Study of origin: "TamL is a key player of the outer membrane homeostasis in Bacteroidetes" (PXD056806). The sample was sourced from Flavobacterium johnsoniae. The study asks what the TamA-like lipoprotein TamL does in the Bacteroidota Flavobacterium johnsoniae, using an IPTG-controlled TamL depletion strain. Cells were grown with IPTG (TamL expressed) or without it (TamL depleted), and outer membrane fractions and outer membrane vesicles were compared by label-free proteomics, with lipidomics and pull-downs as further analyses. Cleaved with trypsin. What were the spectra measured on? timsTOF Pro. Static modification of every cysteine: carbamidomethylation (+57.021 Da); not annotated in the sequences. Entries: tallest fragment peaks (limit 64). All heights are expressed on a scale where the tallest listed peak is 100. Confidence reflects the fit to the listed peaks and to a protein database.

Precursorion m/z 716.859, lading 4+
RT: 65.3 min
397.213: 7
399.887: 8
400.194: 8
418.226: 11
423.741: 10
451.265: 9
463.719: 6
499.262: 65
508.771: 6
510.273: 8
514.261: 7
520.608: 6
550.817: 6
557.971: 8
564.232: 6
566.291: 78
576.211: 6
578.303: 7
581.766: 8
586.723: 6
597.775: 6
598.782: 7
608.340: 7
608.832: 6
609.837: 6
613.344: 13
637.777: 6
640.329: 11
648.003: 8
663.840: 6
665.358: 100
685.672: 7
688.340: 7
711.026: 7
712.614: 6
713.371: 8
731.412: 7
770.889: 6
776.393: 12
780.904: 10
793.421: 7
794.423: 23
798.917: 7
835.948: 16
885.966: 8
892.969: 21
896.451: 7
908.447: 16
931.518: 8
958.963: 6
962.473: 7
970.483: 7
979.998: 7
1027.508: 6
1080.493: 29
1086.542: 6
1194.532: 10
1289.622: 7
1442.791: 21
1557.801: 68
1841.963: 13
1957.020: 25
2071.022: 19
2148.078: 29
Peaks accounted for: y3 = 451.265; y4 = 566.291; y5 = 665.358; y6 = 793.421; y6^2 = 397.213; y7 = 908.447; y9 = 1080.493; y10 = 1194.532; y10^2 = 597.775; b4 = 499.262; b12 = 1442.791; b13 = 1557.801; b14^2 = 835.948; b15^2 = 892.969; b16 = 1841.963; y6-NH3 = 776.393; y11-H2O = 1289.622; b5-H2O = 578.303; b12-NH3^2 = 713.371; b13-NH3^2 = 770.889; b17-NH3^2 = 970.483; b18-H2O^2 = 1027.508
Top hit: RLNDPKYQISNLDLNGDDQVDYLR [very likely, 90%]
Modified residues: none
Chemical formula: C123H194N36O43
Theoretical neutral mass: 2863.4100 Da
Matched intensity: 58%